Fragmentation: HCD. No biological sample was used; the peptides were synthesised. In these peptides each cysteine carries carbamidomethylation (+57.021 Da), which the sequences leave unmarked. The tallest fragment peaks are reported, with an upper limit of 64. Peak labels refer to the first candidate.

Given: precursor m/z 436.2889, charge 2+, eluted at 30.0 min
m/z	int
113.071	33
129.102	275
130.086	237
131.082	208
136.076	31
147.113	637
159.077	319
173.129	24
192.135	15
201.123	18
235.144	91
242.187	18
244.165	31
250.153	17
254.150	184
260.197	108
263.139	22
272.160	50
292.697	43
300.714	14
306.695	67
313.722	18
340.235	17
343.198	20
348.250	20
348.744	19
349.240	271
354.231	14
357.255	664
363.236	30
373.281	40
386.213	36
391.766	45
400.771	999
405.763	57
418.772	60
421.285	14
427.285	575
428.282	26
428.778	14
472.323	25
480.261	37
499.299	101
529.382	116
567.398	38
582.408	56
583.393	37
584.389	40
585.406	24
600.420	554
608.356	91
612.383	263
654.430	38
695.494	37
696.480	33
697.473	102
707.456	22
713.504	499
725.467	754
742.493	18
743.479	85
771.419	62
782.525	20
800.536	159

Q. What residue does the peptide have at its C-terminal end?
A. K (lysine).

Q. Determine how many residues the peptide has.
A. It contains 8 residues.

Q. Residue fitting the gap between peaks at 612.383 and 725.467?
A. Between the peaks lies a gap of 113.084, matching leucine or isoleucine (L/I), for which the residue mass is 113.084.

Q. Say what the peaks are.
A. 147.113: y1 | 260.197: y2 | 373.281: y3 | 529.382: y4 | 600.420: y5 | 300.714: y5++ | 713.504: y6 | 357.255: y6++ | 800.536: y7 | 400.771: y7++ | 159.077: b2 | 272.160: b3 | 343.198: b4 | 499.299: b5 | 250.153: b5++ | 612.383: b6 | 306.695: b6++ | 725.467: b7 | 363.236: b7++ | 129.102: y1-H2O | 130.086: y1-NH3 | 242.187: y2-H2O | 583.393: y5-NH3 | 696.480: y6-NH3 | 348.744: y6-NH3++ | 782.525: y7-H2O | 391.766: y7-H2O++ | 254.150: b3-H2O | 707.456: b7-H2O | 354.231: b7-H2O++ | 131.082: a2 | 244.165: a3 | 584.389: a6 | 697.473: a7 | 427.285: p-H2O++ | 173.129: SL-CO internal | 201.123: SL internal

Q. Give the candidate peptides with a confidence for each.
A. ASLARLLK (almost certain)

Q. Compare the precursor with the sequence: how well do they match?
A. The theoretical m/z is 436.2898, which gives an error of -2.1 ppm.

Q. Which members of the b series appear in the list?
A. b2, b3, b4, b5, b6 and b7.

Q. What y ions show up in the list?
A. y1, y2, y3, y4, y5, y6 and y7.